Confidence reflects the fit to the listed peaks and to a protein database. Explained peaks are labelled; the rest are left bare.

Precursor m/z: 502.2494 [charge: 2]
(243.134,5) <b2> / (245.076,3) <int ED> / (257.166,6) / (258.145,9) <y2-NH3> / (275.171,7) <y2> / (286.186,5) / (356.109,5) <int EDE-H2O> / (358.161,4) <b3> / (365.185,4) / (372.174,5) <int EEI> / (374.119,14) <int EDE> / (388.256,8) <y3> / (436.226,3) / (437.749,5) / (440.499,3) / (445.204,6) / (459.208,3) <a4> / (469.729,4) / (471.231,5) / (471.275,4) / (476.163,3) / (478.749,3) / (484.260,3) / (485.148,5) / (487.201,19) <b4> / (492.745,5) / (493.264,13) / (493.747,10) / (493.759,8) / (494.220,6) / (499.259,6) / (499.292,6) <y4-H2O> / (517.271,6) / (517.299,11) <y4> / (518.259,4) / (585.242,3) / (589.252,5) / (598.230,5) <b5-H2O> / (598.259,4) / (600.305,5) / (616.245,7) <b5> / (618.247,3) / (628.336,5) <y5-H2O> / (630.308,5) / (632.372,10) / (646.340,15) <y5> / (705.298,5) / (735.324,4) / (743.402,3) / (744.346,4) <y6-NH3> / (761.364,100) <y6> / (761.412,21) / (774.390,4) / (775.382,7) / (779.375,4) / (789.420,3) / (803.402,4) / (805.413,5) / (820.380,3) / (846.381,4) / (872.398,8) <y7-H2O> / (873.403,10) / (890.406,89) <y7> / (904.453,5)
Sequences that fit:
1) IEDEEIQK [0.99]
Elemental formula: C42H70N10O18 | Monoisotopic mass: 1002.4870 Da | Precursor error: -2.7 ppm | Explained intensity: 59% | Bond coverage: 6 of 7 | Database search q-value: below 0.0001 | From protein: Methionine--tRNA ligase (metG, A0AAC9CZI2) | Residues: 573-580 | Neutral mass: 1002.484 Da

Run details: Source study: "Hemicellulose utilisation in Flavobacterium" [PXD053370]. The sample analysed here came from Flavobacterium sp. F52. Sample details: material: whole cells; medium: minimal A medium with glucose. enzyme=trypsin. Which instrument? Orbitrap Fusion.